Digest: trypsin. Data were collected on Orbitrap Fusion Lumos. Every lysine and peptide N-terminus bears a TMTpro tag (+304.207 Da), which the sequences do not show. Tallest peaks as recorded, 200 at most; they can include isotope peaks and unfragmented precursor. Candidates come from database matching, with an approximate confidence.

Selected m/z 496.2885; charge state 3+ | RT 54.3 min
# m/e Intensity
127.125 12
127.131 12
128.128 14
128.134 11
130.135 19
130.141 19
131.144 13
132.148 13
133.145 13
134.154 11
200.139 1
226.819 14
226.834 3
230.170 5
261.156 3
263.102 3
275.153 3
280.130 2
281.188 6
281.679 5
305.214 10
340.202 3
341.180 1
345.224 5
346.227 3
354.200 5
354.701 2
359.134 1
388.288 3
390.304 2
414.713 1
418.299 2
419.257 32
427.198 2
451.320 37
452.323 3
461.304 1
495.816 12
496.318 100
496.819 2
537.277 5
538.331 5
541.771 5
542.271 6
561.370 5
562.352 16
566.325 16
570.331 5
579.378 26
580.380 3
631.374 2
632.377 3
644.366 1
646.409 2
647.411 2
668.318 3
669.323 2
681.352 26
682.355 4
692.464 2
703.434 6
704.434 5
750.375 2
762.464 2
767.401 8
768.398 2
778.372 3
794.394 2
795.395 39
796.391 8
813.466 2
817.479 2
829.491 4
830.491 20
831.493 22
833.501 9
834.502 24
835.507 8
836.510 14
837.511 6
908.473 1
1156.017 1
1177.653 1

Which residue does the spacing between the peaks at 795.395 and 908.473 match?
Delta = 113.078; match: leucine or isoleucine (L/I) (residue mass 113.084).

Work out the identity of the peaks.
127.13 -> tag reporter; 127.13 -> tag reporter; 128.13 -> tag reporter; 128.13 -> tag reporter; 130.14 -> tag reporter; 130.14 -> tag reporter; 131.14 -> tag reporter; 132.15 -> tag reporter; 133.15 -> tag reporter; 134.15 -> tag reporter; 263.10 -> FD internal; 281.68 -> y2-NH3++; 305.21 -> intact tag; 419.26 -> b1; 451.32 -> y1; 452.32 -> y1 M+1; 538.33 -> a2; 561.37 -> y2-H2O; 562.35 -> y2-NH3; 566.33 -> b2; 579.38 -> y2; 580.38 -> y2 M+1; 681.35 -> b3; 682.36 -> b3 M+1; 692.46 -> y3; 767.40 -> a4; 768.40 -> a4 M+1; 778.37 -> b4-NH3; 795.40 -> b4; 908.47 -> b5

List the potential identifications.
- NFDNIQK (prob. 0.99)

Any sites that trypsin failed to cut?
No, none.

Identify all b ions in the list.
b1, b2, b3, b4 and b5.